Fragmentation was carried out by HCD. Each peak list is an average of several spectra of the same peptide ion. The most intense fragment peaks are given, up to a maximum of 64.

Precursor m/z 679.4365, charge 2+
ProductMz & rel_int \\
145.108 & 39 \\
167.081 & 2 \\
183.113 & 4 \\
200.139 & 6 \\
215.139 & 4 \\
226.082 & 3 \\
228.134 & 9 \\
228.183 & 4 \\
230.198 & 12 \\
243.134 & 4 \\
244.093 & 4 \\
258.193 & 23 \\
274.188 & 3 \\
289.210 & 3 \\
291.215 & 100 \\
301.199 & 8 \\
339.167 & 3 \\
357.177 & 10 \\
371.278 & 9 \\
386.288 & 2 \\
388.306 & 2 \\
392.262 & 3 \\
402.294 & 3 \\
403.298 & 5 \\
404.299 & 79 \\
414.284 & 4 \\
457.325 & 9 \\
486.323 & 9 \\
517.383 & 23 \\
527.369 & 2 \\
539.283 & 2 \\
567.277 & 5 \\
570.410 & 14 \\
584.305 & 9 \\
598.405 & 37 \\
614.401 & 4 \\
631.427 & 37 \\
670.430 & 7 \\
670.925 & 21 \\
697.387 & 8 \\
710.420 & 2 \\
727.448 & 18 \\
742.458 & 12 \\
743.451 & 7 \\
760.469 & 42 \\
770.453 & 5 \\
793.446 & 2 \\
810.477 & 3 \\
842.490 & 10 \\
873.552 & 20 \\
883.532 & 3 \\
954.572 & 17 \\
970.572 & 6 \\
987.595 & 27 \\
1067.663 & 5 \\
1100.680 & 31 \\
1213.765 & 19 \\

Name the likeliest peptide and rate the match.
* (itraq4)-ILNIENIIK(itraq4) [99%]

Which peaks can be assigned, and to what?
291.215 is y1, 404.299 is y2, 760.469 is y5, 145.108 is cleaved tag, 598.405 is b4, 631.427 is y4, 1100.680 is y8, 987.595 is y7, 517.383 is y3, 258.193 is b1, 670.925 is prec-NH3(2+), 873.552 is y6, 727.448 is b5, 954.572 is b7, 570.410 is a4, 230.198 is a1, 742.458 is y5-H2O, 357.177 is int NIE, 457.325 is a3, 371.278 is b2, 228.134 is int LN, 670.430 is prec-H2O(2+), 743.451 is y5-H2O isotope, 200.139 is int LN-CO, 970.572 is y7-NH3, 1067.663 is b8, 215.139 is int IE-CO, 614.401 is y4-NH3, 244.093 is int EN, 243.134 is int IE, 226.082 is int EN-H2O, 274.188 is y1-NH3, 339.167 is int NIE-H2O, 710.420 is b5-NH3, 386.288 is y2-H2O